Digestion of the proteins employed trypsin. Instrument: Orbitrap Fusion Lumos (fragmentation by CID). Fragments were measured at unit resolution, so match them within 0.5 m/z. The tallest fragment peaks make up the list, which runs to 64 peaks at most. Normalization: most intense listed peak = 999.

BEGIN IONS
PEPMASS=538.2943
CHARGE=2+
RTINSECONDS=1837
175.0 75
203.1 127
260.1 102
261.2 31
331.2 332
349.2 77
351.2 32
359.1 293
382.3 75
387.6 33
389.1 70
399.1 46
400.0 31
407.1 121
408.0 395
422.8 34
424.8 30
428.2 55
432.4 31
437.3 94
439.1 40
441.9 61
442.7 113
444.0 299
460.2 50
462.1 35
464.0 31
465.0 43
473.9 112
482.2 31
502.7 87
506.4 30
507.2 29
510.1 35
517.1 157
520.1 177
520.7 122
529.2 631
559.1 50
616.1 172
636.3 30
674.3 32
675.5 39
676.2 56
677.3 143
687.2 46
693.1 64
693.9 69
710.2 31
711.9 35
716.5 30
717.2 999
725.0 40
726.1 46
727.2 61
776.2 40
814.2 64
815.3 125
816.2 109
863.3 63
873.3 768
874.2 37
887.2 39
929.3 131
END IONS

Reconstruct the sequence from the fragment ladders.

A precursor at m/z 538.2943 with charge 2+ means a neutral mass of 1074.574 Da.

y ladder as read from the C-terminus, with water plus a proton (19.018) as the base:
y2 260.1: +241.1 = possibly K/Q + L/I (order not shown)
y3 389.1: +129.0 = E
y4 517.1: +128.0 = K/Q
y5 616.1: +99.0 = V
y6 717.2: +101.1 = T
y? 873.3: +156.1 = possibly R, or G + V (order not shown)
Step from the final y ion to the whole peptide (MH+): 202.3 = possibly A + M, or D + S, or T + T (order not shown)

Start at 1.007 (a proton) and follow the b series from the N-terminus:
b2 203.1: +202.1 = possibly A + M, or D + S, or T + T (order not shown)
b? 359.1: +156.0 = possibly R, or G + V (order not shown)
b? 460.2: +101.1 = T
b? 559.1: +98.9 = V
b? 687.2: +128.1 = K/Q
b? 929.3: +242.1 = possibly E + L/I, or K/Q + N (order not shown)
From the last b ion to the whole peptide (MH+ - H2O): 128.3 = K/Q

Joining the ladders at b 929.3 and y 260.1: 112.8 = L/I

Together the steps give (202.1 Da)(156.0 Da)TV(K/Q)EL(K/Q), with each open stretch written as its mass. Leu and Ile weigh the same, so both are written L.

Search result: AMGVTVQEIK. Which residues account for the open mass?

- AM: calculated 202.078, observed 202.1
- GV: calculated 156.090, observed 156.0
Peptide mass: 1074.574 Da (calculated).

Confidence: 99%
Fragment ions: [(175.0, "a2+"), (203.1, "b2+"), (260.1, "y2+"), (359.1, "b4+"), (389.1, "y3+"), (437.3, "y8++"), (460.2, "b5+"), (502.7, "y9++"), (517.1, "y4+"), (529.2, "precursor-H2O++"), (559.1, "b6+"), (616.1, "y5+"), (687.2, "b7+"), (717.2, "y6+"), (873.3, "y8+"), (874.2, "y8+ M+1"), (929.3, "b9+")]